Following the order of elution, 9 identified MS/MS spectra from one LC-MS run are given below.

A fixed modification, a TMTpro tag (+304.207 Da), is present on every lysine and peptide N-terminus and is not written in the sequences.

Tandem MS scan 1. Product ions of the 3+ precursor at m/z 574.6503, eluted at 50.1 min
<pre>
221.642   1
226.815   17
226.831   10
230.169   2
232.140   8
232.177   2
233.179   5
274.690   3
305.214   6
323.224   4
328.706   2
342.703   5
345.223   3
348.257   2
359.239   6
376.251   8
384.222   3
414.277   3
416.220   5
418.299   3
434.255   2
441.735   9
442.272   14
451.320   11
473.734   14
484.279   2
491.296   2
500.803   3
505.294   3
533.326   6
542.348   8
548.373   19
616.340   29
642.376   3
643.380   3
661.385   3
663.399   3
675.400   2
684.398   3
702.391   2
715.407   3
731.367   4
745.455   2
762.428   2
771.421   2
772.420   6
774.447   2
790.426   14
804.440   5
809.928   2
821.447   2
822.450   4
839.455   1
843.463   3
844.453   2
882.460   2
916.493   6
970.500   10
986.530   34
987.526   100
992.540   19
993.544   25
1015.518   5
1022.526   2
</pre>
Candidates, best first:
1. HLEM[Oxidation]DIDPK, very strong, 99%
Labelled peaks: b1++ (221.642); y2++ (274.690); intact tag (305.214); b3++ (342.703); a1 (414.277); b4++ (416.220); b1 (442.272); y1 (451.320); b5++ (473.734); y2 (548.373); y3 (663.399); b3 (684.398); b5-CH4SO (882.460)

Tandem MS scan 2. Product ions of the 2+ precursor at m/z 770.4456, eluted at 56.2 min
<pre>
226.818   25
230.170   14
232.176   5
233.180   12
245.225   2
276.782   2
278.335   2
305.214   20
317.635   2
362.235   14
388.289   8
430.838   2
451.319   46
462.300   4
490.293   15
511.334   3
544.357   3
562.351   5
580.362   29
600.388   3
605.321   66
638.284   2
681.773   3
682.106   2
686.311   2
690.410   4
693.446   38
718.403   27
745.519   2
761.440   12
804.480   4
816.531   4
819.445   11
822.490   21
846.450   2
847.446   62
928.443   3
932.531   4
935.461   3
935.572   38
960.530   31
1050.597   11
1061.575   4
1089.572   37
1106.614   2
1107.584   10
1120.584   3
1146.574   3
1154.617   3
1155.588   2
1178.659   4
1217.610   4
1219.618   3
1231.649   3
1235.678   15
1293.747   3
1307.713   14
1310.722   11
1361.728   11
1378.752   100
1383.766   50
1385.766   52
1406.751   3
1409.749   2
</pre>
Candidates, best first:
1. GQDLELEK, very strong, 99%
Labelled peaks: intact tag (305.214); b1 (362.235); y1 (451.319); a2 (462.300); b2 (490.293); y2-H2O (562.351); y2 (580.362); b3 (605.321); a4 (690.410); y3 (693.446); b4 (718.403); prec-H2O++ (761.440); y4-H2O (804.480); y4 (822.490); b5 (847.446); a6 (932.531); y5 (935.572); b6 (960.530); y6 (1050.597); a7 (1061.575); b7 (1089.572); y7 (1178.659)

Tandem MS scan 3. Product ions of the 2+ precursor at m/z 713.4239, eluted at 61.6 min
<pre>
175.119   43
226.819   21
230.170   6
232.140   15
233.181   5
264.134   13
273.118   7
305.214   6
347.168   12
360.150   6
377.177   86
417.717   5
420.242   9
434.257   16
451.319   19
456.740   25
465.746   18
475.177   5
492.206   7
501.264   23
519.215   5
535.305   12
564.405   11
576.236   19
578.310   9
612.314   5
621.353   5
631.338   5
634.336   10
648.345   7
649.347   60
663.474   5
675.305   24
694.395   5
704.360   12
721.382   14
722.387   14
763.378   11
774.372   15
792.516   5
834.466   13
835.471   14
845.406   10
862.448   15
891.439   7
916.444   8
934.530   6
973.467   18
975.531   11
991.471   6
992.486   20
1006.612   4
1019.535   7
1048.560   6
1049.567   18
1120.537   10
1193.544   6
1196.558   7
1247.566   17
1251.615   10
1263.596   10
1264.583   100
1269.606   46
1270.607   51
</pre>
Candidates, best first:
1. DVDEVLK, strong, 90%
Labelled peaks: intact tag (305.214); b1 (420.242); y1 (451.319); y2 (564.405); b3 (634.336); y3 (663.474); b4 (763.378); y4 (792.516); b5 (862.448); b6 (975.531); y6 (1006.612)

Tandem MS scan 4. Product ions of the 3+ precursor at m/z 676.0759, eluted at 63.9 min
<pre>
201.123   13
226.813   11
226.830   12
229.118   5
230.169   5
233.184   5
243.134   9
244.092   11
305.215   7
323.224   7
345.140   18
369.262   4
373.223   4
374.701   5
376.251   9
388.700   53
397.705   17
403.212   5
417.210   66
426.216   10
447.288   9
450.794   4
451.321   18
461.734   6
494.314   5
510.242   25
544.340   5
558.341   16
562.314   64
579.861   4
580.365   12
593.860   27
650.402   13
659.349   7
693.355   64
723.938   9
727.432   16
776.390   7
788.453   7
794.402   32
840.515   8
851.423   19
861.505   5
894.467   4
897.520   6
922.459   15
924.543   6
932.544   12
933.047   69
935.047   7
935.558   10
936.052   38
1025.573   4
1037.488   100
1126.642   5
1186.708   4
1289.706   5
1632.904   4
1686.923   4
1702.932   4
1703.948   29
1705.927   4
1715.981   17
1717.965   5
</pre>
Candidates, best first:
1. KYSQALFEK, very strong, 99%
Labelled peaks: intact tag (305.215); b1++ (369.262); b2++ (450.794); y1 (451.321); b3++ (494.314); b4++ (558.341); y2 (580.365); b5++ (593.860); b6++ (650.402); b7++ (723.938); y3 (727.432); b8++ (788.453); y4 (840.515); y7 (1126.642); b5 (1186.708); y8 (1289.706)

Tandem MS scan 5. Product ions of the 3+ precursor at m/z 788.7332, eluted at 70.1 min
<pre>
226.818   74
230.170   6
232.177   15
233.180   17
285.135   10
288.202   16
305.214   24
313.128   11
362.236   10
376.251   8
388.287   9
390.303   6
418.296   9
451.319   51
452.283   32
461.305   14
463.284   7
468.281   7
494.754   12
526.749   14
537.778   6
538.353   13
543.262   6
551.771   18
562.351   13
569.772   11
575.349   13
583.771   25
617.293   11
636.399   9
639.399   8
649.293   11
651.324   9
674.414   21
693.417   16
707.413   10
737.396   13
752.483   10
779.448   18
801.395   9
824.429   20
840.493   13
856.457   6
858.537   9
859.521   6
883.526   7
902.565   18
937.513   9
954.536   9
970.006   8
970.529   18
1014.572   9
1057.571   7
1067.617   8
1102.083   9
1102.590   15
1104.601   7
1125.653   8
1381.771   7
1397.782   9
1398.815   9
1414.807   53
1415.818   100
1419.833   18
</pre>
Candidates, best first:
1. YWM[Oxidation]HNNMLNFGGQK, very strong, 99%
Labelled peaks: intact tag (305.214); y1 (451.319); b1 (468.281); b5++ (526.749); y2-NH3 (562.351); b6++ (583.771); y3 (636.399); b7++ (649.293); y4 (693.417); b3-CH4SO (737.396); b3 (801.395); y5 (840.493); y6-NH3 (937.513); y6 (954.536); y7 (1067.617)

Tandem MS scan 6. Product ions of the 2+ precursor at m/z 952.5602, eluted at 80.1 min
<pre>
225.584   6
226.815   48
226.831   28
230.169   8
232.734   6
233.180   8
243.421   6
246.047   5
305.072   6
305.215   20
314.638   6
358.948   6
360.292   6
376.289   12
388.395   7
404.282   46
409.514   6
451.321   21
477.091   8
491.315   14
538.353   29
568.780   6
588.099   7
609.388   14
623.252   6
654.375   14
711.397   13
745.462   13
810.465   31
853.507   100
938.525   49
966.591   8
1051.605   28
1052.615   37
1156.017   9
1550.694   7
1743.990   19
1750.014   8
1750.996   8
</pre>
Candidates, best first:
1. VSYGVQIPFASK, very strong, 99%
Labelled peaks: intact tag (305.215); a1 (376.289); b1 (404.282); y1 (451.321); b2 (491.315); y2 (538.353); y3 (609.388); b3 (654.375); b4 (711.397); b5 (810.465); y5 (853.507); b6 (938.525); y6 (966.591); b7 (1051.605)

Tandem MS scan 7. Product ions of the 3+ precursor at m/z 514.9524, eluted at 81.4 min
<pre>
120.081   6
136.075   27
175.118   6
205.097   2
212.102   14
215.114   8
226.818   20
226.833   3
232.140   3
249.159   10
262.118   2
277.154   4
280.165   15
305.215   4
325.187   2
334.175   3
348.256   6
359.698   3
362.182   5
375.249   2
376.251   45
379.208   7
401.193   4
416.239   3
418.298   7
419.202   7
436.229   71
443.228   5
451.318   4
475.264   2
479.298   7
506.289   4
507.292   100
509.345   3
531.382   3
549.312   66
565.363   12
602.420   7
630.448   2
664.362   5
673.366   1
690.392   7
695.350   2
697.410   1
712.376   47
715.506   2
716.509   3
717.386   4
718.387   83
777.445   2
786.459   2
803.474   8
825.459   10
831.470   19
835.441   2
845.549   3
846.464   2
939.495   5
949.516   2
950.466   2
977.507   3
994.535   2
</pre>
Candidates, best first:
1. AMPNLYIGFGR, very strong, 99%
Labelled peaks: immonium F (120.081); immonium Y (136.075); y1 (175.118); internal-GF (205.097); internal-PN (212.102); y2-NH3 (215.114); y2 (232.140); internal-LY-CO (249.159); internal-GFG (262.118); internal-LY (277.154); intact tag (305.215); internal-PNL (325.187); internal-YIG (334.175); a1 (348.256); y3-NH3 (362.182); b1 (376.251); y3 (379.208); y4-NH3 (419.202); y4 (436.229); a2 (479.298); b2 (507.292); y5 (549.312); a4 (690.392); y6-NH3 (695.350); y6 (712.376); b4 (718.387); a5 (803.474); y7 (825.459); b5 (831.470); y8 (939.495); b6-NH3 (977.507); b6 (994.535)

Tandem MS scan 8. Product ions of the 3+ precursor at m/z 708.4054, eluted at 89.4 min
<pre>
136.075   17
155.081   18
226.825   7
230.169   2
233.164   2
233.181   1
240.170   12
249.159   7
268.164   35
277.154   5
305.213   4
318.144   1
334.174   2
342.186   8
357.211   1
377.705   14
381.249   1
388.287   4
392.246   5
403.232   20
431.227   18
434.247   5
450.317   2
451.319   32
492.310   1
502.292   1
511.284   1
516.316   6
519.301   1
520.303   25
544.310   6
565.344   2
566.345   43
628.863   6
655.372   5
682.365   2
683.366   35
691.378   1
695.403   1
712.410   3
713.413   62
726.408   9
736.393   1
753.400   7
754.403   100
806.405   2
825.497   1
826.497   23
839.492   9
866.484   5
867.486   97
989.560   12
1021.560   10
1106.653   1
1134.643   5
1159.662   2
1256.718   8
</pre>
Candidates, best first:
1. SQYAIPGLYLFDK, very strong, 99%
Labelled peaks: immonium Y (136.075); internal-PG (155.081); internal-LY-CO (249.159); internal-IPG (268.164); internal-LY (277.154); intact tag (305.213); internal-GLY (334.174); y3++ (357.211); internal-IPGL (381.249); b1 (392.246); internal-PGLY (431.227); y1 (451.319); a2 (492.310); b2-H2O (502.292); b2 (520.303); internal-PGLYL (544.310); y2 (566.345); y8++ (628.863); a3 (655.372); b3 (683.366); internal-PGLYLF (691.378); y3-H2O (695.403); y10-NH3++ (712.410); y3 (713.413); a4 (726.408); b4-H2O (736.393); b4 (754.403); y4 (826.497); a5 (839.492); y12++ (866.484); b5 (867.486); y5 (989.560); b7 (1021.560); a8 (1106.653); b8 (1134.643); y7 (1159.662); y8 (1256.718)

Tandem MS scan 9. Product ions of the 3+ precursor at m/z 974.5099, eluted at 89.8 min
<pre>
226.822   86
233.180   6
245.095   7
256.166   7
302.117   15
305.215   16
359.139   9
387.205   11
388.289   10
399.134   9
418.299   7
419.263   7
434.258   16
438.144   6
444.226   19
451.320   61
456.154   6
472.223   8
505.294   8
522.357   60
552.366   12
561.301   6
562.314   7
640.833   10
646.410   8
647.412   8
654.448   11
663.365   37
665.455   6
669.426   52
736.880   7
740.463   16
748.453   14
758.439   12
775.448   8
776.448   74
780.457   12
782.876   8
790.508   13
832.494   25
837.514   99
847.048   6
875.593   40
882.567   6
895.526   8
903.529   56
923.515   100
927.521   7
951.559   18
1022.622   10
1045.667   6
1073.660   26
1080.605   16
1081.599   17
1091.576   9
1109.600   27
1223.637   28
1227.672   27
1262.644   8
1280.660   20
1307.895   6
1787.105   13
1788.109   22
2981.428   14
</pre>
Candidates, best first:
1. EAGTIFWNGPM[Oxidation]GIFENPAFAK, very strong, 99%
Labelled peaks: internal-PM[Oxidation] (245.095); internal-GPM[Oxidation] (302.117); intact tag (305.215); internal-GPM[Oxidation]G (359.139); internal-PAFA (387.205); y5++ (419.263); b1 (434.258); y1 (451.320); b2 (505.294); y2 (522.357); b3 (562.314); b4 (663.365); y3 (669.426); y4 (740.463); a5 (748.453); b5-H2O (758.439); b5 (776.448); y5 (837.514); a6 (895.526); b6 (923.515); y6 (951.559); y7 (1080.605); a7 (1081.599); b7-H2O (1091.576); b7 (1109.600); b8 (1223.637); y8 (1227.672); b9-H2O (1262.644); b9 (1280.660)

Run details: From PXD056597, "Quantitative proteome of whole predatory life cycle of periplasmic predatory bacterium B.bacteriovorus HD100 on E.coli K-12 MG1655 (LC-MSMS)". In terms of species, the sample is from Bdellovibrio bacteriovorus HD100. Proteolytic enzyme: trypsin. Source instrument: Orbitrap Fusion Lumos.